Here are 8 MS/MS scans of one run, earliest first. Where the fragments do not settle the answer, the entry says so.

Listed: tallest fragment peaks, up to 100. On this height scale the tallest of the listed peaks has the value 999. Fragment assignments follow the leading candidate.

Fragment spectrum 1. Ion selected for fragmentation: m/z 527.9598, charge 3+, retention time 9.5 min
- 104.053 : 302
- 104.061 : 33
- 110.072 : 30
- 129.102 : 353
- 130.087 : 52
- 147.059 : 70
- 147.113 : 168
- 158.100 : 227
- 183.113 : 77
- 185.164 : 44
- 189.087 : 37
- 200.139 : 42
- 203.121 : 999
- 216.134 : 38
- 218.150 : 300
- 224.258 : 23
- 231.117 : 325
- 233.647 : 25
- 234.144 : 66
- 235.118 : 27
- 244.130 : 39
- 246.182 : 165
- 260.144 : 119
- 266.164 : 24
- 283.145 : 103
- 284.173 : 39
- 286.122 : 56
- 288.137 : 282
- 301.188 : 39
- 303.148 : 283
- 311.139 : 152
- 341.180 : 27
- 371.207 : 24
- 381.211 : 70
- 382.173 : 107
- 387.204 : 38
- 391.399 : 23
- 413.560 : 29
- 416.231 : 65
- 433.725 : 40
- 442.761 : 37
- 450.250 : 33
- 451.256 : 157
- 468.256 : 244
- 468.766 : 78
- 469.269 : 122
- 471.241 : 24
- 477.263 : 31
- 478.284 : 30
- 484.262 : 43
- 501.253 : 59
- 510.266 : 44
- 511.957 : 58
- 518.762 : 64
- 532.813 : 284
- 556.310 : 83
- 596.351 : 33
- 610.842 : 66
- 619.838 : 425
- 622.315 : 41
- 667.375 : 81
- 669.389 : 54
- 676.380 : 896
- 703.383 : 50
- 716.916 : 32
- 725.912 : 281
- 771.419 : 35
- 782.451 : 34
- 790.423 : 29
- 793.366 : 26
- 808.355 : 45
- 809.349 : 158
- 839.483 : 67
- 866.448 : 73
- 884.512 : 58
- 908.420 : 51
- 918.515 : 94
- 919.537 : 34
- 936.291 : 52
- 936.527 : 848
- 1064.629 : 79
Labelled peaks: 147.113 = y1 +K | 234.144 = y2 +S | 371.207 = y3 +H | 468.256 = y4 +P | 596.351 = y5 +K | 782.451 = y7 +SV | 839.483 = y8 +G | 936.527 = y9 +P | 468.766 = y9^2 | 1064.629 = y10 +K | 532.813 = y10^2 | 619.838 = y11^2 +C[+71.0371] | 413.560 = y11^3 | 676.380 = y12^2 +I | 451.256 = y12^3 | 725.912 = y13^2 +V | 231.117 = b2 +MV | 129.102 = y1-H2O | 130.087 = y1-NH3 | 216.134 = y2-H2O | 450.250 = y4-H2O | 918.515 = y9-H2O | 667.375 = y12-H2O^2 | 716.916 = y13-H2O^2 | 203.121 = a2 | 235.118 = PH internal | 244.130 = GSV internal | 260.144 = IC[+71.0371]-CO internal | 288.137 = IC[+71.0371] internal | 303.148 = C[+71.0371]K internal | 341.180 = PGSV internal | 387.204 = VIC[+71.0371] internal | 416.231 = IC[+71.0371]K internal | 104.053 = imm(M) | 110.072 = imm(H)
Assignment: MVIC[+71.0371]KPGSVKPHSK (confidence 90%)
Protein: Elongation factor Tu (tuf, F0RA37); Residues: 292-305

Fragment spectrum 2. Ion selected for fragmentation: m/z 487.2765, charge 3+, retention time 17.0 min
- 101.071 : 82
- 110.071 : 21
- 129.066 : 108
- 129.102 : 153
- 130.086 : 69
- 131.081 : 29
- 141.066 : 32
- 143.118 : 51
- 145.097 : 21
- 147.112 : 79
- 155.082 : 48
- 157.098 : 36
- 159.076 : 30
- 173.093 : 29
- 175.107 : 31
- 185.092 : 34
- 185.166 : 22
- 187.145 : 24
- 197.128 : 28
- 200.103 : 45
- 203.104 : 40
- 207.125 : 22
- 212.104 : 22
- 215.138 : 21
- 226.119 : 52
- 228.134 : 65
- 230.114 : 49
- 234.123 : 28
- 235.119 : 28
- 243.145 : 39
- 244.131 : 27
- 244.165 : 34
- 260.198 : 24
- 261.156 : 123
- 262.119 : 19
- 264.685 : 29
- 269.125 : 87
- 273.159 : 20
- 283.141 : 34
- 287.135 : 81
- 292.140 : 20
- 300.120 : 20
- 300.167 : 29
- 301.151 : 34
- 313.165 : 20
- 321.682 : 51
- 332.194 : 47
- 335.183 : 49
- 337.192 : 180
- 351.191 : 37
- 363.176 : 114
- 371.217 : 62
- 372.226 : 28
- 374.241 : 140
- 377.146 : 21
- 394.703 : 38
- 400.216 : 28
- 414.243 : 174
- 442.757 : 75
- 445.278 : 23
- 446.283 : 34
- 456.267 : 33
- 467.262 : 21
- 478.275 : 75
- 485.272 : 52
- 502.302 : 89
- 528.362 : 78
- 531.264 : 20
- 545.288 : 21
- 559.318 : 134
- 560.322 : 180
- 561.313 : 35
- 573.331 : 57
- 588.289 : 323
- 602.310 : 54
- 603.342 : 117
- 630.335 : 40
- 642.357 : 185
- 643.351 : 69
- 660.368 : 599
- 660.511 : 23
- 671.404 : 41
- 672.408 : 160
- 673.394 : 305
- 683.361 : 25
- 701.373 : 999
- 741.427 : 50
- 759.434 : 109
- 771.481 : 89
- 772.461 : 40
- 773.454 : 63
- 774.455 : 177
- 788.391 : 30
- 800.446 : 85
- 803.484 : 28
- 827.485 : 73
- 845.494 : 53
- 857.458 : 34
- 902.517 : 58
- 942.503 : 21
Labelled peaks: 147.112 = y1 +K | 261.156 = y2 +N | 131.081 = y2^2 | 374.241 = y3 +I | 502.302 = y4 +Q | 603.342 = y5 +T | 660.368 = y6 +G | 759.434 = y7 +V | 129.066 = b2 +AG | 226.119 = b3 +P | 363.176 = b4 +H | 531.264 = b6 +PA | 588.289 = b7 +G | 701.373 = b8 +L | 351.191 = b8^2 | 800.446 = b9 +V | 857.458 = b10 +G | 129.102 = y1-H2O | 130.086 = y1-NH3 | 243.145 = y2-H2O | 244.131 = y2-NH3 | 485.272 = y4-NH3 | 642.357 = y6-H2O | 643.351 = y6-NH3 | 321.682 = y6-H2O^2 | 741.427 = y7-H2O | 371.217 = y7-H2O^2 | 456.267 = y9-H2O^2 | 683.361 = b8-H2O | 101.071 = a2 | 335.183 = a4 | 141.066 = GT-H2O internal | 155.082 = GP internal | 157.098 = VG internal | 159.076 = GT internal | 207.125 = PH-CO internal | 212.104 = TQ-H2O internal | 228.134 = IN internal | 230.114 = TQ internal | 235.119 = PH internal | 269.125 = GTQ-H2O internal | 287.135 = GTQ internal | 292.140 = GPH internal | 400.216 = GTQI internal | 110.071 = imm(H)
Assignment: AGPHPAGLVGTQINK (confidence 90%)
Protein: Na(+)-translocating NADH-quinone reductase subunit A (nqrA, F0RB65); Residues: 213-227

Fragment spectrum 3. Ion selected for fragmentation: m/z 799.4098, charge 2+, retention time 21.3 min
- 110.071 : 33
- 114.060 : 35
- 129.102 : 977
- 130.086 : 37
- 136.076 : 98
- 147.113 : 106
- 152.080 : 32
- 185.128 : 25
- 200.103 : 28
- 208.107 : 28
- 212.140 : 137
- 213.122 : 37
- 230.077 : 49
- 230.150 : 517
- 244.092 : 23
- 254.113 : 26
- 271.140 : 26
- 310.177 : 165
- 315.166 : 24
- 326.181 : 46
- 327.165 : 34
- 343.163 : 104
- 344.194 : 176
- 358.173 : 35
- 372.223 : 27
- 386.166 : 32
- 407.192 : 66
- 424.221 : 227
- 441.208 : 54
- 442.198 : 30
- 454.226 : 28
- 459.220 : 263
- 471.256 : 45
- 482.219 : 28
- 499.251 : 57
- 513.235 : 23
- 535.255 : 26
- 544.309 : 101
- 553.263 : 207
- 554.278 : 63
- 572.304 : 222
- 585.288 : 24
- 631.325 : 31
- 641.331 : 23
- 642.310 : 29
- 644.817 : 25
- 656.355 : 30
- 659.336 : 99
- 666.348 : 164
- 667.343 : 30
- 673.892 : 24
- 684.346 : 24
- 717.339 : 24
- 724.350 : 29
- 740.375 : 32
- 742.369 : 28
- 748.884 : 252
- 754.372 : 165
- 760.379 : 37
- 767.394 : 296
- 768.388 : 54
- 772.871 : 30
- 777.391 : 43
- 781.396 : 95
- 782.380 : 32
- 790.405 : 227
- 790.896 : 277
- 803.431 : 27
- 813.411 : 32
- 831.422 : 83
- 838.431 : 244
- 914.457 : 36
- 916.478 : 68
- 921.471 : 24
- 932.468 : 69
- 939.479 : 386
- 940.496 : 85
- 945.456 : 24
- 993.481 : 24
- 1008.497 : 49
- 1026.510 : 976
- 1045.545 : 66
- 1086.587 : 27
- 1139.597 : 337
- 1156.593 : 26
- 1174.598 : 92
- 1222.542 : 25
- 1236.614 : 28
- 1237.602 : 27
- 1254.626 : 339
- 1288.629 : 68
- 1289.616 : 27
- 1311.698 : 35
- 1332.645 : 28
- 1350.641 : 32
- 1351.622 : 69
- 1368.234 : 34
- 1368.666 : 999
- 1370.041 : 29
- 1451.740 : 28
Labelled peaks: 147.113 = y1 +K | 310.177 = y2 +Y | 424.221 = y3 +N | 553.263 = y4 +E | 666.348 = y5 +L | 767.394 = y6 +T | 838.431 = y7 +A | 939.479 = y8 +T | 1026.510 = y9 +S | 1139.597 = y10 +L | 1254.626 = y11 +D | 1368.666 = y12 +N | 748.884 = y13^2 +K | 230.150 = b2 +TK | 344.194 = b3 +N | 459.220 = b4 +D | 572.304 = b5 +L | 659.336 = b6 +S | 760.379 = b7 +T | 831.422 = b8 +A | 932.468 = b9 +T | 1045.545 = b10 +L | 1174.598 = b11 +E | 1288.629 = b12 +N | 644.817 = b12^2 | 129.102 = y1-H2O | 130.086 = y1-NH3 | 407.192 = y3-NH3 | 535.255 = y4-H2O | 921.471 = y8-H2O | 1008.497 = y9-H2O | 1236.614 = y11-H2O | 1237.602 = y11-NH3 | 740.375 = y13-NH3^2 | 212.140 = b2-H2O | 213.122 = b2-NH3 | 326.181 = b3-H2O | 327.165 = b3-NH3 | 441.208 = b4-H2O | 442.198 = b4-NH3 | 641.331 = b6-H2O | 642.310 = b6-NH3 | 742.369 = b7-H2O | 813.411 = b8-H2O | 914.457 = b9-H2O | 1156.593 = b11-H2O | 544.309 = a5 | 803.431 = a8 | 790.405 = parent-H2O^2 | 790.896 = parent-NH3^2 | 230.077 = ND internal | 244.092 = EN internal | 343.163 = NDL internal | 358.173 = KND internal | 471.256 = KNDL internal | 136.076 = imm(Y)
Assignment: TKNDLSTATLENYK (confidence 99%)
Protein: Thiol peroxidase (tpx, F0RDA7); Residues: 30-43

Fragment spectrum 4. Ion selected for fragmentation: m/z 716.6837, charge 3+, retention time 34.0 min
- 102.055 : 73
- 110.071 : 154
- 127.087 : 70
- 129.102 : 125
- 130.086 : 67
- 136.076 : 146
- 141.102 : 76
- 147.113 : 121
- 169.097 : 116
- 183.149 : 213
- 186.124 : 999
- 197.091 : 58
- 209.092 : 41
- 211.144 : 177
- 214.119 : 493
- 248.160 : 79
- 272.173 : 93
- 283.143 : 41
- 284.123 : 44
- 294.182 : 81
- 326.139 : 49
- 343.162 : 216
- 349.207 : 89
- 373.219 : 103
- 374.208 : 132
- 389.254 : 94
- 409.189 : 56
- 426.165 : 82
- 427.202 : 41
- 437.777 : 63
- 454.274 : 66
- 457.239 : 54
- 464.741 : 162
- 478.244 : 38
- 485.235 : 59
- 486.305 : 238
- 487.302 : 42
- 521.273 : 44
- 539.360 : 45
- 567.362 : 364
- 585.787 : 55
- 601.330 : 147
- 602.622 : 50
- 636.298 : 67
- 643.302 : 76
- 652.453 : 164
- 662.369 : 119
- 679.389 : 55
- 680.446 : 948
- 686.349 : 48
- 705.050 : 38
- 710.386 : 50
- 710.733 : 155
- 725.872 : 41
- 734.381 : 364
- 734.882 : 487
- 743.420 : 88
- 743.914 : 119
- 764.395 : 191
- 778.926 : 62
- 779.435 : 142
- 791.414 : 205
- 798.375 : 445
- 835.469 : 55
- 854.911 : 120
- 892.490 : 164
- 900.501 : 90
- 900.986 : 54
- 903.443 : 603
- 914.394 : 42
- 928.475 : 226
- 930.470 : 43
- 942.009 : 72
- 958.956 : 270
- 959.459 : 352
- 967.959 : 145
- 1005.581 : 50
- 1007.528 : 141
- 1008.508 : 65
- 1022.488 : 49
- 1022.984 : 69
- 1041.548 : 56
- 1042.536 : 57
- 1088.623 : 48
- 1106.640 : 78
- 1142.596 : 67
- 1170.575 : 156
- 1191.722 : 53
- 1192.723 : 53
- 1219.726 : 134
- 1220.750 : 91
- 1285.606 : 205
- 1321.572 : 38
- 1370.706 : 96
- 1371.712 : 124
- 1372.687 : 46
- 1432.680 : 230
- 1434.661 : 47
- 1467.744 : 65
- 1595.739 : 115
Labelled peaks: 272.173 = y2 +PR | 373.219 = y3 +T | 486.305 = y4 +I | 601.330 = y5 +D | 764.395 = y6 +Y | 892.490 = y7 +K | 1007.528 = y8 +D | 1170.575 = y9 +Y | 585.787 = y9^2 | 1285.606 = y10 +D | 643.302 = y10^2 | 1432.680 = y11 +F | 1595.739 = y12 +Y | 798.375 = y12^2 | 854.911 = y13^2 +I | 903.443 = y14^2 +P | 967.959 = y15^2 +E | 214.119 = b2 +NV | 343.162 = b3 +E | 958.956 = y15-H2O^2 | 959.459 = y15-NH3^2 | 197.091 = b2-NH3 | 326.139 = b3-NH3 | 186.124 = a2 | 183.149 = PI-CO internal | 211.144 = PI internal | 374.208 = PIY internal | 426.165 = YFD internal | 521.273 = PIYF internal | 102.055 = imm(E) | 136.076 = imm(Y)
Assignment: NVEPIYFDYDKYDITPR (confidence 99%)
Protein: OmpA/MotB domain protein (Celly_3258, F0RF59); Residues: 523-539

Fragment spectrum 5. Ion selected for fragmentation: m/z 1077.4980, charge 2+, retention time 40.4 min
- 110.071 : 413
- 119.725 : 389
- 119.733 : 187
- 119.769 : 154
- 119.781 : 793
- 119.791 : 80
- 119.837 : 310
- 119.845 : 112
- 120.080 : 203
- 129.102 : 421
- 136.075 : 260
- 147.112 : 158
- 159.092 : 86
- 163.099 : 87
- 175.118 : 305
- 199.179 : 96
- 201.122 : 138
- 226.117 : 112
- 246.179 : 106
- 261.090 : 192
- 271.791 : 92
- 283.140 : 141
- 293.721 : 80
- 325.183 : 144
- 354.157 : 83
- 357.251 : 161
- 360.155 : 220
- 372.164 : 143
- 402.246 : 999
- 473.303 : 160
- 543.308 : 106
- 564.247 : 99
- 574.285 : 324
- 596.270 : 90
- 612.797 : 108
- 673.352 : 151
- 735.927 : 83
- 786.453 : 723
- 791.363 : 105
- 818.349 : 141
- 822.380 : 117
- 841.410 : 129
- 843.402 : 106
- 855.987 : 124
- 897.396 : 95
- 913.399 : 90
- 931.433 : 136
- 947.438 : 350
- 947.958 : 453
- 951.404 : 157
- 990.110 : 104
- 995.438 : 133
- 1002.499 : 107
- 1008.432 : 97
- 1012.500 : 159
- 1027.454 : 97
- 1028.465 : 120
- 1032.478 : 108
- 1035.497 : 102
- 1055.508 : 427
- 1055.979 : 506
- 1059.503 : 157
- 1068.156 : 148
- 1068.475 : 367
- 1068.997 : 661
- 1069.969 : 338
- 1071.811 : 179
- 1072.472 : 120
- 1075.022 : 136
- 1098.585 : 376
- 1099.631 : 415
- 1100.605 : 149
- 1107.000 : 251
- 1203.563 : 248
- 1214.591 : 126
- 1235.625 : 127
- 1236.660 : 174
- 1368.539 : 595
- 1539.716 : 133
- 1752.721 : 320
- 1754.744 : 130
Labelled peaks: 175.118 = y1 +R | 402.246 = y3 +LN | 673.352 = y6 +VGD | 786.453 = y7 +I | 1203.563 = y11 | 947.438 = y17^2 | 261.090 = b2 +ME | 360.155 = b3 +V | 574.285 = b5 +LT | 822.380 = b7 +PE[Cation:Na] | 951.404 = b8 +E | 1368.539 = b12 | 1752.721 = b16 | 1068.475 = parent-H2O^2 | 1068.997 = parent-NH3^2
Assignment: MEVLTPEENMGDIVGDLNR with a sodium ion in place of a proton (+21.982 Da) (unlocalised) (confidence 90%)
Protein: Elongation factor G (fusA, F0REZ0); Residues: 622-640

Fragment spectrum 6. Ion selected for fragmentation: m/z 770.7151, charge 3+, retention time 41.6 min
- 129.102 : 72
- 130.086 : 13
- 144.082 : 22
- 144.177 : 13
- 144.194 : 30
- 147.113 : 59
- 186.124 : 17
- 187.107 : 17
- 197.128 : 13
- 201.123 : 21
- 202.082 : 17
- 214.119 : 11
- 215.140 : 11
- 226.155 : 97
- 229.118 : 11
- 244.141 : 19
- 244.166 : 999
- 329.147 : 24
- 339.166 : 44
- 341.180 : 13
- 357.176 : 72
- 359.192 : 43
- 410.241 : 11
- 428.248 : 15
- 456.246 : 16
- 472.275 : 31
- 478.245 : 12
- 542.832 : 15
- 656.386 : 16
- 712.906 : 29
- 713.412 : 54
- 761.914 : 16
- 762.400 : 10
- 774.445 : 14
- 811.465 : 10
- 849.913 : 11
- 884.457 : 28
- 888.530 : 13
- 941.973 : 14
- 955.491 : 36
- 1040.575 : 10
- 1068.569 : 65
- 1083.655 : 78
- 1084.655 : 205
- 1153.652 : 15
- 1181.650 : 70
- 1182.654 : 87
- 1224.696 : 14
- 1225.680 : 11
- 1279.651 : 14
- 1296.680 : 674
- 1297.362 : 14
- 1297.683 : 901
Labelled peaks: 147.113 = y1 +K | 849.913 = y16^2 | 941.973 = y18^2 +AL | 329.147 = b3 +DVN | 129.102 = y1-H2O | 130.086 = y1-NH3 | 187.107 = a2
Assignment: DVNVALSNTFGFGGHNACVIFK (confidence 60%); or anything else (confidence 40%)

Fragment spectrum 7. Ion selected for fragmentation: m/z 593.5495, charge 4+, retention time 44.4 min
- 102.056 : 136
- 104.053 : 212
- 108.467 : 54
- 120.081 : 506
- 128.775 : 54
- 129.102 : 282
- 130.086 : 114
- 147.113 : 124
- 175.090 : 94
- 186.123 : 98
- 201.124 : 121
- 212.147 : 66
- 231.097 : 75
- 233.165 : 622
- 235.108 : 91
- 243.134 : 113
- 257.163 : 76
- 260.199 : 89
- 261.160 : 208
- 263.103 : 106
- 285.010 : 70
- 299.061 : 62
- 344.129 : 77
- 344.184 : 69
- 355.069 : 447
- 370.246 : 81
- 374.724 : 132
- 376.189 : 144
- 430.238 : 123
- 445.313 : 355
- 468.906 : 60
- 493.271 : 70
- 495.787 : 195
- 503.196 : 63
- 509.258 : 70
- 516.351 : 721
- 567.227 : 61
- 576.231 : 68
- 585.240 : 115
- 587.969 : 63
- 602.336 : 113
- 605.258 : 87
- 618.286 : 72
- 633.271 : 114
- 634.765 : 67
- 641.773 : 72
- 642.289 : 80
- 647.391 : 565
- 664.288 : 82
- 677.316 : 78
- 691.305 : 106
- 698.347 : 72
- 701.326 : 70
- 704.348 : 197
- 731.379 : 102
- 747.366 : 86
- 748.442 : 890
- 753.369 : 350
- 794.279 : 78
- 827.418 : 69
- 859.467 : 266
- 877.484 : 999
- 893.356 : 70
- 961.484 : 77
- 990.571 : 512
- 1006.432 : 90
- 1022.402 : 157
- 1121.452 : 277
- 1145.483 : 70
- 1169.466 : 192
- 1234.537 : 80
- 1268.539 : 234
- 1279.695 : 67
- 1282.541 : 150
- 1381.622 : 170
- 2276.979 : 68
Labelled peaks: 147.113 = y1 +K | 260.199 = y2 +I | 445.313 = y4 +GK | 516.351 = y5 +A | 647.391 = y6 +M | 748.442 = y7 +T | 374.724 = y7^2 | 877.484 = y8 +E | 990.571 = y9 +I | 495.787 = y9^2 | 1279.695 = y12 +SCV | 509.258 = y14^3 +DM | 827.418 = y15^2 +K | 704.348 = y19^3 | 753.369 = y20^3 +F | 261.160 = b2 +IF | 376.189 = b3 +D | 1282.541 = b11 | 641.773 = b11^2 | 1381.622 = b12 +V | 691.305 = b12^2 | 129.102 = y1-H2O | 130.086 = y1-NH3 | 859.467 = y8-H2O | 430.238 = y8-H2O^2 | 701.326 = b6-NH3 | 633.271 = b11-NH3^2 | 233.165 = a2 | 186.123 = GK internal | 231.097 = ET internal | 235.108 = FD-CO internal | 243.134 = IE internal | 257.163 = AGK internal | 263.103 = FD internal | 344.184 = IET internal | 370.246 = AGKI internal | 102.056 = imm(E) | 104.053 = imm(M) | 120.081 = imm(F)
Assignment: IFDLNDKDMSCVIETMAGKIK (confidence 90%)
Protein: Sec translocon accessory complex subunit YajC (Celly_0127, F0RG02); Residues: 58-78

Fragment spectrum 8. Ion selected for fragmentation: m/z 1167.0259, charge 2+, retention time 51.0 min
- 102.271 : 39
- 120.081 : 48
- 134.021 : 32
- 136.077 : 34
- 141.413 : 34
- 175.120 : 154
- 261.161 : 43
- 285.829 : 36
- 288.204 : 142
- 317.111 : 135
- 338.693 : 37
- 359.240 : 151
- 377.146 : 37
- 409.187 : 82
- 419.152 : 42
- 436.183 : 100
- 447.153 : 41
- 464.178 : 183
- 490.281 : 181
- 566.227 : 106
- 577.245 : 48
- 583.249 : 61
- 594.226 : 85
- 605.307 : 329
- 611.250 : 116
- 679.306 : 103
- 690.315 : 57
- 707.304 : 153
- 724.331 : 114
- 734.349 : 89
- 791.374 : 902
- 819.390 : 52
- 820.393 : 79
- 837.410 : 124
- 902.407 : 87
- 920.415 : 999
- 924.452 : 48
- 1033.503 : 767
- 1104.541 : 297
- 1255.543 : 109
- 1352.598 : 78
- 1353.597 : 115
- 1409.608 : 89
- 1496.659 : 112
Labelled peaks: 175.120 = y1 +R | 288.204 = y2 +L | 359.240 = y3 +A | 490.281 = y4 +M | 605.307 = y5 +D | 734.349 = y6 +E | 791.374 = y7 +G | 920.415 = y8 +E | 1033.503 = y9 +I | 1104.541 = y10 +A | 1255.543 = y11 +C[+47.9847] | 1352.598 = y12 +P | 1409.608 = y13 +G | 1496.659 = y14 +S | 317.111 = b3 +SDN | 464.178 = b4 +F | 611.250 = b5 +F | 724.331 = b6 +L | 837.410 = b7 +L | 924.452 = b8 +S | 902.407 = y8-H2O | 447.153 = b4-NH3 | 594.226 = b5-NH3 | 707.304 = b6-NH3 | 820.393 = b7-NH3 | 436.183 = a4 | 583.249 = a5 | 261.161 = FL internal | 377.146 = DNF internal | 409.187 = NFF internal | 120.081 = imm(F) | 1353.597 = y12 isotope
Assignment: SDNFFLLSGPC[+47.9847]AIEGEDMALR (confidence 40%); or anything else (confidence 60%)

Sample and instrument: Organisms in this study: Cellulophaga lytica and Pseudosulfitobacter pseudonitzschiae. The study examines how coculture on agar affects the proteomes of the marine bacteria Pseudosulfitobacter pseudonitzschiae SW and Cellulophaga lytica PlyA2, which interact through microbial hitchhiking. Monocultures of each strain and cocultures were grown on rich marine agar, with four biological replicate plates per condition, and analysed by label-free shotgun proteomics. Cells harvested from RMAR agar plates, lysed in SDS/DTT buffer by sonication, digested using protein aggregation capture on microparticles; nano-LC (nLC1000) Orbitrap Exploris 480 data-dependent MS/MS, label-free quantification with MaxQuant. Sample details: material: cells from agar colonies; medium: RMAR agar (1.2% agar). Peptides were produced with trypsin as the protease. Run on Orbitrap Exploris 480, fragmented with HCD.